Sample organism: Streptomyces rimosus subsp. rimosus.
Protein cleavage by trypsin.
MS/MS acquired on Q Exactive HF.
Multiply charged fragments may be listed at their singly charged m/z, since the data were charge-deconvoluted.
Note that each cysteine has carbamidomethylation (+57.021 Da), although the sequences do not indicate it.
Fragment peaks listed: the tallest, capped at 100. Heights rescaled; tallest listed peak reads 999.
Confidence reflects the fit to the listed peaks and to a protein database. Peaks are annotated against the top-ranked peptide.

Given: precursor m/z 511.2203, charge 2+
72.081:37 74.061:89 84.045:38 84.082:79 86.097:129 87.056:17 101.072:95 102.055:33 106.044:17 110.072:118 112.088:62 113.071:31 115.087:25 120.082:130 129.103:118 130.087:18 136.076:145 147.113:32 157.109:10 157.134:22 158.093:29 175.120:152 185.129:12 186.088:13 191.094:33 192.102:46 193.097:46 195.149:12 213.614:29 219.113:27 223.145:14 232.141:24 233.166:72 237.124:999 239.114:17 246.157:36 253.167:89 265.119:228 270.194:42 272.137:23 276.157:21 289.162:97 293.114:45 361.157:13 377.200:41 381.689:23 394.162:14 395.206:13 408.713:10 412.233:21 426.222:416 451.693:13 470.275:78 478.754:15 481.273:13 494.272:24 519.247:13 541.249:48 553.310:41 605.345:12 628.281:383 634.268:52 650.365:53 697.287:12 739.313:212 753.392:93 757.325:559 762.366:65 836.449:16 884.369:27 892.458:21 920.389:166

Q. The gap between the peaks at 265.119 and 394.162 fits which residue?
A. Difference 129.043, in line with glutamate (E) (residue mass 129.043).

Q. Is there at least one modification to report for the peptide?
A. No, nothing to report.

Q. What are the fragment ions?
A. y1 175.120, y2 232.141, y3 289.162, y4 426.222, y4²⁺ 213.614, y5 541.249, y6 628.281, y7 757.325, y8 920.389, b2 265.119, b3 394.162, y1-H2O 157.109, y1-NH3 158.093, y3-NH3 272.137, y7-H2O 739.313, y8-H2O²⁺ 451.693, a1 74.061, a2 237.124, int. YE 293.114, immonium E-H2O 84.045, immonium E 102.055, immonium H 110.072, immonium R-NH3 112.088, immonium Y 136.076

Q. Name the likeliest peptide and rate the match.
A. TYESDHGGR [high]